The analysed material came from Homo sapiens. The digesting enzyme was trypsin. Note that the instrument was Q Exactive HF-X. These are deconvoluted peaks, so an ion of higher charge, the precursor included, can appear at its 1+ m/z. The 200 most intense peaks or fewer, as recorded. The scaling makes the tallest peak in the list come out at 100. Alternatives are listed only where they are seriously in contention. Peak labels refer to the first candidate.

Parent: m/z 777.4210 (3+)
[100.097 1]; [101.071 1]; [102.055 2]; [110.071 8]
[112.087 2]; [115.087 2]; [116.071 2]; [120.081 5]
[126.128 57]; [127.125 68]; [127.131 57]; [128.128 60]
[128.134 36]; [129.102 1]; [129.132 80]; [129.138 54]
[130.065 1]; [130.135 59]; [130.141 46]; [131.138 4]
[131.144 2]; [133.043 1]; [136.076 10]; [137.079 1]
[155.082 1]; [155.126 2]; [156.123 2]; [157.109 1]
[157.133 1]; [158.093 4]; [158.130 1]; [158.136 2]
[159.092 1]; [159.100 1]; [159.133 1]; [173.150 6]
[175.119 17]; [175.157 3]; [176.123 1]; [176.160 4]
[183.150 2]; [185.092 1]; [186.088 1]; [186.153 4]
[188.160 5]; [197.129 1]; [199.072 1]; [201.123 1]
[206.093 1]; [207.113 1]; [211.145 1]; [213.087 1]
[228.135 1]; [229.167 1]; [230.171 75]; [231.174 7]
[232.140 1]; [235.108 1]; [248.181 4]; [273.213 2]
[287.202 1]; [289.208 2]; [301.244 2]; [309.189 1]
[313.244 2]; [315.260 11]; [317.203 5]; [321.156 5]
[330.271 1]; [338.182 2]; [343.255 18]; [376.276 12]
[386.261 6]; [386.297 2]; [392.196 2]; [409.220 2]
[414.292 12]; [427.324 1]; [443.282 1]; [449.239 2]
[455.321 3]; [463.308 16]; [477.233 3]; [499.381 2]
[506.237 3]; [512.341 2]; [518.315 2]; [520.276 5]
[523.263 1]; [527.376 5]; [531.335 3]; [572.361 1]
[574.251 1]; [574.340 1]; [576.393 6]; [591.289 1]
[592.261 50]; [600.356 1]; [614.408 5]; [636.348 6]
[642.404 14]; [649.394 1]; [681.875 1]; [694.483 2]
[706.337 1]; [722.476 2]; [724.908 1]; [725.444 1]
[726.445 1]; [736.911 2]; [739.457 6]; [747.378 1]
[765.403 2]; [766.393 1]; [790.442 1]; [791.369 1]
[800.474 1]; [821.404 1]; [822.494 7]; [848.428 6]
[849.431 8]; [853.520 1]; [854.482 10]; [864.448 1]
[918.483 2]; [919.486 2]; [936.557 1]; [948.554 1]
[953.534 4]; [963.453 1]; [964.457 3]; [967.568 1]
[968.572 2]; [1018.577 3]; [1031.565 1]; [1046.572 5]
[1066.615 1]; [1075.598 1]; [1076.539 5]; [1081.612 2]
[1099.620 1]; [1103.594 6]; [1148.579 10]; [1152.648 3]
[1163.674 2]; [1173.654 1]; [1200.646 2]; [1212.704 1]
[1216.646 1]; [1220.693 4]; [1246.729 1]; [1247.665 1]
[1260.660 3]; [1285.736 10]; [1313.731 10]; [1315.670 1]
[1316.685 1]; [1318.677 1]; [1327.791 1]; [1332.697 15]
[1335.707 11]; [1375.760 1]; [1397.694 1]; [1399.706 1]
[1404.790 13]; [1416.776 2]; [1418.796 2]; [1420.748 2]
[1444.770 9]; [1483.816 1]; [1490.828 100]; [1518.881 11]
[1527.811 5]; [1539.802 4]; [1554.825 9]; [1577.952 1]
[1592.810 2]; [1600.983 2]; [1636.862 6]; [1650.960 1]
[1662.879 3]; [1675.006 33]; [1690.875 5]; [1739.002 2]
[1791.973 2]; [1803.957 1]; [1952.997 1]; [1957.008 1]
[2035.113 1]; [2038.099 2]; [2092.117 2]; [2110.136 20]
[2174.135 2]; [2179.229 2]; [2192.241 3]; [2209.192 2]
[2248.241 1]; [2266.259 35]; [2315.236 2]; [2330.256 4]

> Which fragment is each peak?
376.276 y1, 463.308 y2, 576.393 y3, 739.457 y4, 1739.002 y11, 317.203 b1, 477.233 b2, 592.261 b3, 1046.572 b5, 1103.594 b6, 1200.646 b7, 1313.731 b8, 1444.770 b9, 822.494 y5-CH4SO, 953.534 y6-CH4SO, 1066.615 y7-CH4SO, 1163.674 y8-CH4SO, 1220.693 y9-CH4SO, 1577.952 y10-CH4SO, 1675.006 y11-CH4SO, 574.251 b3-H2O, 1527.811 b10-CH4SO, 1690.875 b11-CH4SO, 1803.957 b12-CH4SO, 289.208 a1, 449.239 a2, 1018.577 a5, 1075.598 a6, 1285.736 a8, 1416.776 a9, 2330.256 precursor, 133.043 Imm-C(cam), 136.076 Imm-Y, 230.171 whole tag, 126.128 reporter ion, 127.125 reporter ion, 127.131 reporter ion, 128.128 reporter ion, 128.134 reporter ion, 129.132 reporter ion, 129.138 reporter ion, 130.135 reporter ion, 130.141 reporter ion, 131.138 reporter ion, 131.144 reporter ion, 137.079 Imm-Y+i, 231.174 whole tag+i

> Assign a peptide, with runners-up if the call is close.
(tmt)-SC(cam)DPK(tmt)GPLMM(ox)YISK(tmt) (confidence 0.95); (tmt)-SC(cam)DPK(tmt)GPLM(ox)MYISK(tmt) (confidence 0.05)

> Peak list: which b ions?
b1, b2, b3, b5, b6, b7, b8 and b9.

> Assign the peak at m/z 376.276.
That's y1 at m/z 376.276, in other words the last residue (K), charge 1+.